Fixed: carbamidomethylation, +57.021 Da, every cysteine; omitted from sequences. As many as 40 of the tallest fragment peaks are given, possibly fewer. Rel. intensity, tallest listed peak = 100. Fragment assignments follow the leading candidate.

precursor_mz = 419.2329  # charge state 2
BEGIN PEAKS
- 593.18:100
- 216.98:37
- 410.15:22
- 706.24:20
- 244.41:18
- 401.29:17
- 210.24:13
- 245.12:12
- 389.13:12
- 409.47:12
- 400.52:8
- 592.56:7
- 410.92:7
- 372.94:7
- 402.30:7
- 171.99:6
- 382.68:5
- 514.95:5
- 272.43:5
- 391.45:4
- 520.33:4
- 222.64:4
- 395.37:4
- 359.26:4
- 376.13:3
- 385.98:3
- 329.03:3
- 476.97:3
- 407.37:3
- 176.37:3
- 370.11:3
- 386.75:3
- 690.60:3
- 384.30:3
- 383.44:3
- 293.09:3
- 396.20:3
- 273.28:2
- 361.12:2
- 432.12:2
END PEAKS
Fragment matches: y5 (593.18) | y6 (706.24) | b2 (245.12) | a2 (216.98) | prec-H2O^2 (410.15)
Proposed sequence: MIFDLAK (70%)
Neutral mass: 836.451 Da

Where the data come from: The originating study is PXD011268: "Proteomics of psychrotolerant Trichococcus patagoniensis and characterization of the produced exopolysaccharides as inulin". The sample analysed here came from Trichococcus patagoniensis. Experimental condition: strain: DSM 18806T; material: cells; treatment: growth at 0 °C; extract: French press lysate, in-gel tryptic digest; fraction: gel slice d. The protease here was trypsin. Instrument: LTQ Orbitrap, CID. The fragment scans are low resolution (about ±0.5 m/z).